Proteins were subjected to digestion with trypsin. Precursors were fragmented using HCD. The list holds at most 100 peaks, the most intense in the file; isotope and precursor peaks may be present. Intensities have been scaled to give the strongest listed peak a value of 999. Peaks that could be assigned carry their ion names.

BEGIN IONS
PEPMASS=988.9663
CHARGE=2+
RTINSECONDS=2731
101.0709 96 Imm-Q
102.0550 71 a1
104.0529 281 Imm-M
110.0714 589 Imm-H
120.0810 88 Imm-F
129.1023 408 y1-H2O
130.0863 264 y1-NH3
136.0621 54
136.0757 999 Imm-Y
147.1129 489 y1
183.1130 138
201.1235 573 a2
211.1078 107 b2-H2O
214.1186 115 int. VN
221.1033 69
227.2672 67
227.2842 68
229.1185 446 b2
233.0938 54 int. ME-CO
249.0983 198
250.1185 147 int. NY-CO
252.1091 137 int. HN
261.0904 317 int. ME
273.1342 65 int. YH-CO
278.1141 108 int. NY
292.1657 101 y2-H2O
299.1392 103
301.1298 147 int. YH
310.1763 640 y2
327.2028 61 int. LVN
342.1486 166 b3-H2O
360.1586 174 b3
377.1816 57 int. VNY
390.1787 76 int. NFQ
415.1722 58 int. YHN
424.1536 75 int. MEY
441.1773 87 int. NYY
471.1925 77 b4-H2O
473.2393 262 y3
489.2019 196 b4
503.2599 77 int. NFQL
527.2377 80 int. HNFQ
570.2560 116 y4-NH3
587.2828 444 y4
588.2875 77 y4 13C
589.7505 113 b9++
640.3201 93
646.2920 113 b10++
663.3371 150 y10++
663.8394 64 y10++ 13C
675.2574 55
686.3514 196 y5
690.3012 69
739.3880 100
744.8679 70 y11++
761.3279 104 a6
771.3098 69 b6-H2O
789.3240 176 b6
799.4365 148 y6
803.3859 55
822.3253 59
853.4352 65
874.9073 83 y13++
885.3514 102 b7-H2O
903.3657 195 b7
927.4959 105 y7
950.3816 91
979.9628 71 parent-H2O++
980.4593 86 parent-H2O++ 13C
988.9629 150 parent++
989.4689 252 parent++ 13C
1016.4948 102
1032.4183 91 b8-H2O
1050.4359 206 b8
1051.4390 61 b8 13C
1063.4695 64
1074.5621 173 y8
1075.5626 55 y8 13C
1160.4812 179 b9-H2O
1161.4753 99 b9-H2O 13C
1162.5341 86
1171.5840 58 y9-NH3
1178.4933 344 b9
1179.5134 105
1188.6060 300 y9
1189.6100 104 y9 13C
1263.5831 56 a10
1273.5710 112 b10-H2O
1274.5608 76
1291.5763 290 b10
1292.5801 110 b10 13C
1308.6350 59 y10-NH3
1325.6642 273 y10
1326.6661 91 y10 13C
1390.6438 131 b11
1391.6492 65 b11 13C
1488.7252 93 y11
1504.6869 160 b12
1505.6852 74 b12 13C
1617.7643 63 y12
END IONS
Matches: {"EVMEYHNFQLVNYYK": "99%"}
Monoisotopic mass: 1975.9138 Da; Error: +2.1 ppm; Bonds covered: 13 of 14; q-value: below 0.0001; Order not shown by the fragments: E1-V2